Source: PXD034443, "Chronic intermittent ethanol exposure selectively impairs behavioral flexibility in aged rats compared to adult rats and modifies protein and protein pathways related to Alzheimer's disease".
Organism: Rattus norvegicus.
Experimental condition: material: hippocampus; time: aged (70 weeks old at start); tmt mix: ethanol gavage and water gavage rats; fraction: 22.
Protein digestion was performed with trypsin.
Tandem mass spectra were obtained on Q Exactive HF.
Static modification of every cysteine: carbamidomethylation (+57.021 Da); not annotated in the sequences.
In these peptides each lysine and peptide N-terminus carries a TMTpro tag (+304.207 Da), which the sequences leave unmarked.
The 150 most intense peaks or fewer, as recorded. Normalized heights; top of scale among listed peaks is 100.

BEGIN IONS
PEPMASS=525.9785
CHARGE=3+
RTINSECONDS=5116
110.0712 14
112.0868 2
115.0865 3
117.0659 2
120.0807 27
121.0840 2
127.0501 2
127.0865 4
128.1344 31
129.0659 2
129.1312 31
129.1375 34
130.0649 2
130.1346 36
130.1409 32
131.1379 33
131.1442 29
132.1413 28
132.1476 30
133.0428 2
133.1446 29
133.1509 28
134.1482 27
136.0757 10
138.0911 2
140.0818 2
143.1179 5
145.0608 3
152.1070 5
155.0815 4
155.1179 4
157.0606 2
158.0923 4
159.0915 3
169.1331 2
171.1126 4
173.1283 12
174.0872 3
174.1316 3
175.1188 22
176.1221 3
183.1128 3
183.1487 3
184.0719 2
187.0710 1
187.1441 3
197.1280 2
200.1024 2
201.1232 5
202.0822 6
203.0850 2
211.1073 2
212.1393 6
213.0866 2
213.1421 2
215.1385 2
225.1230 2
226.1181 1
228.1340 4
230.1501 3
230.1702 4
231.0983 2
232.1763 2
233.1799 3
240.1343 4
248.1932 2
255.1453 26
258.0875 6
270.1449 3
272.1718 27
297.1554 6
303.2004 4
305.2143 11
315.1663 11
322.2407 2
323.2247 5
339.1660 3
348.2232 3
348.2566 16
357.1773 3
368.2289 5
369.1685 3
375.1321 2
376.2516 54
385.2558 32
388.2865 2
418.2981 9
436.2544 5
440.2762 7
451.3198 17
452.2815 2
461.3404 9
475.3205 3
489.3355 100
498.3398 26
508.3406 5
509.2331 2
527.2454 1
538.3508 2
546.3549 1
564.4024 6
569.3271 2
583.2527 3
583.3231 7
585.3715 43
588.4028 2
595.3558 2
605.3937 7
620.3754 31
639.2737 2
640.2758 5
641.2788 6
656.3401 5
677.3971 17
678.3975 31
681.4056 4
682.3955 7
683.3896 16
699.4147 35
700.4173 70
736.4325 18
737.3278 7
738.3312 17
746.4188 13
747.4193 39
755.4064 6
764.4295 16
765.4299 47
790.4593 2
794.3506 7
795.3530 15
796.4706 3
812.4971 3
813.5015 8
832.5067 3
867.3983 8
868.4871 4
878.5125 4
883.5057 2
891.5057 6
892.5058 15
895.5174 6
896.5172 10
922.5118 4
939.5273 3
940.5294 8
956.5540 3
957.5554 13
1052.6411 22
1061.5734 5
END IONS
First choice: AIMGSINSILPR
Conf.: very strong, 99%
Precursor mass error: -0.1 ppm; Intensity explained: 59%; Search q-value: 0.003; Protein match: Very-long-chain 3-oxoacyl-CoA reductase (Hsd17b12, Q6P7R8); Protein positions: 276-287; Taxon: Rattus norvegicus; Measured neutral mass: 1574.914 Da
What each peak is:
b2	489.3355
b1	376.2516
y5	585.3715
reporter	130.1346
y6	699.4147
reporter	129.1375
reporter	131.1379
reporter	130.1409
y3	385.2558
b3	620.3754
reporter	129.1312
reporter	128.1344
reporter	132.1476
reporter	131.1442
reporter	133.1446
reporter	133.1509
reporter	132.1413
y2	272.1718
reporter	134.1482
y2-NH3	255.1453
y4	498.3398
y1	175.1188
a5	736.4325
b4	677.3971
a1	348.2566
b5	764.4295
b5-H2O	746.4188
internal SI-CO	173.1283
cleaved tag	305.2143
internal SIN	315.1663
a2	461.3404
internal NS	202.0822
internal SIN-H2O	297.1554
y3-NH3	368.2289
internal SI	201.1232
y6-H2O	681.4056
y1-NH3	158.0923
internal IN	228.1340
y1 iso1	176.1221
internal NS-CO	174.0872
internal GS	145.0608
y7	812.4971
internal SI-CO iso1	174.1316
internal SI-H2O	183.1128
y9-NH3	939.5273
y9	956.5540
Imm-R-NH3	112.0868
internal NS-H2O	184.0719
internal GS-H2O	127.0501
internal GS-CO	117.0659
internal NS iso1	203.0850